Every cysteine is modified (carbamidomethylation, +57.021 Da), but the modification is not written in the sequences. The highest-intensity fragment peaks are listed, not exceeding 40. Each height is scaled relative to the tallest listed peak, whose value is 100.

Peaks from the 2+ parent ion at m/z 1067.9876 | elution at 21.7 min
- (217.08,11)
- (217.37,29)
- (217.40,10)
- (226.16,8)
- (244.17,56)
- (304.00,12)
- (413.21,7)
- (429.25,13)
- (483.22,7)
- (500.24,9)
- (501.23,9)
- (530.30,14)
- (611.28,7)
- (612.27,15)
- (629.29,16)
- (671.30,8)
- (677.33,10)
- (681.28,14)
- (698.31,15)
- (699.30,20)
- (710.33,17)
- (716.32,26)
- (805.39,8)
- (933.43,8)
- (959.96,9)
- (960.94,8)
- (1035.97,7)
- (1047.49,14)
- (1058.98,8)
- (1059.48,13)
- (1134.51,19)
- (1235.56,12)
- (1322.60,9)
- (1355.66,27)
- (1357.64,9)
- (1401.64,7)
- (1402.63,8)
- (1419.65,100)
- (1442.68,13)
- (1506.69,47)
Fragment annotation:
- y2 +PK, 244.17
- y4 +GQ, 429.25
- y5 +T, 530.30
- y6 +M(+15.99), 677.33
- y7 +Q, 805.39
- y8 +Q, 933.43
- y9 +N, 1047.49
- y10 +S, 1134.51
- y11 +T, 1235.56
- y12 +S, 1322.60
- y13 +P, 1419.65
- y13(2+), 710.33
- y14 +S, 1506.69
- y18(2+), 959.96
- b2 +SE, 217.08
- b5 +LGN, 501.23
- b6 +Q, 629.29
- b7 +S, 716.32
- y2-H2O, 226.16
- y13-CH4SO, 1355.66
- y13-H2O, 1401.64
- y13-NH3, 1402.63
- y14-CH4SO, 1442.68
- b5-H2O, 483.22
- b6-H2O, 611.28
- b6-NH3, 612.27
- b7-H2O, 698.31
- b7-NH3, 699.30
- p-H2O(2+), 1058.98
- p-NH3(2+), 1059.48
- int(LGNQ), 413.21
Best match: SELGNQSPSTSNQQM(+15.99)TGQPK
ID confidence: secure
Alternatives: -
Explained intensity: 84%
Organism: Bos taurus

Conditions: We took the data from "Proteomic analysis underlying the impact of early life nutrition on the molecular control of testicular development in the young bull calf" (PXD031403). Organism(s): Bos taurus. Recorded for this sample: material: testes parenchyma. Protease for the digest: trypsin. Mass spectrometer Q Exactive, fragmentation HCD.